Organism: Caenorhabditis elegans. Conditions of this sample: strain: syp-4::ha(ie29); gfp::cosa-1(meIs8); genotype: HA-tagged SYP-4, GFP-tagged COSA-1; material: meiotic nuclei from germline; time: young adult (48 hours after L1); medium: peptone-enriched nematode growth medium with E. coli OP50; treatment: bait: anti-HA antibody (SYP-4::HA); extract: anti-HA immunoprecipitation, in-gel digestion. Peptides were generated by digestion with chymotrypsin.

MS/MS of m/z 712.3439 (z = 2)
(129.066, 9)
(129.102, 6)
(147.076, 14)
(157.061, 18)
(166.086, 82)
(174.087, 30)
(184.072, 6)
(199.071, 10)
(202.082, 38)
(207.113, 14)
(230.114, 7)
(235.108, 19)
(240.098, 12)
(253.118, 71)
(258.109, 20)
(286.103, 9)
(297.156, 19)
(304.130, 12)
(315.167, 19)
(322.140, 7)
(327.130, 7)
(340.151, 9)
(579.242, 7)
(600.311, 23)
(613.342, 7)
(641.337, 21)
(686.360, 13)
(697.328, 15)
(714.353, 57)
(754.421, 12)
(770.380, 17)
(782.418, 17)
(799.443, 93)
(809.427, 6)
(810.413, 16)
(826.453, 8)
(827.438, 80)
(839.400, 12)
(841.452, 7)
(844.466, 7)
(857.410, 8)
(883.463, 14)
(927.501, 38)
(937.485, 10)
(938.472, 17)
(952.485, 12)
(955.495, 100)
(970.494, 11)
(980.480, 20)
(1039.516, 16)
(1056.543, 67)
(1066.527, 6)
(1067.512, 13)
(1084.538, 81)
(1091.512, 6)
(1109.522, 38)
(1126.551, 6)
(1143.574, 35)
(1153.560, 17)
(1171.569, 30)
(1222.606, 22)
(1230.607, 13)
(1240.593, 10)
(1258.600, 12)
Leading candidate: NSIERNIQESSF
How sure: very high, 99%
Precursor mass error: -0.5 ppm | Share of listed intensity explained: 81% | Backbone bonds with an ion: 10 of 11 | From protein: Vitellogenin-6 (vit-6, P18948) | Taxon: Caenorhabditis elegans | Observed mass: 1422.673 Da | Stretches of unproven order: N1-S2
Matched peaks:
| m/z | ion |
|---|---|
| 166.086 | y1 |
| 174.087 | a2 |
| 184.072 | b2-H2O |
| 202.082 | b2 |
| 230.114 | QE-CO internal |
| 235.108 | y2-H2O |
| 240.098 | QE-H2O internal |
| 253.118 | y2 |
| 258.109 | QE internal |
| 297.156 | b3-H2O |
| 315.167 | b3 |
| 322.140 | y3-H2O |
| 340.151 | y3 |
| 579.242 | y5-H2O |
| 600.311 | b5 |
| 686.360 | a6 |
| 697.328 | b6-NH3 |
| 714.353 | b6 |
| 799.443 | a7 |
| 809.427 | b7-H2O |
| 810.413 | b7-NH3 |
| 827.438 | b7 |
| 927.501 | a8 |
| 937.485 | b8-H2O |
| 938.472 | b8-NH3 |
| 955.495 | b8 |
| 980.480 | y8 |
| 1056.543 | a9 |
| 1066.527 | b9-H2O |
| 1067.512 | b9-NH3 |
| 1084.538 | b9 |
| 1091.512 | y9-H2O |
| 1109.522 | y9 |
| 1143.574 | a10 |
| 1153.560 | b10-H2O |
| 1171.569 | b10 |
| 1222.606 | y10 |
| 1230.607 | a11 |
| 1240.593 | b11-H2O |
| 1258.600 | b11 |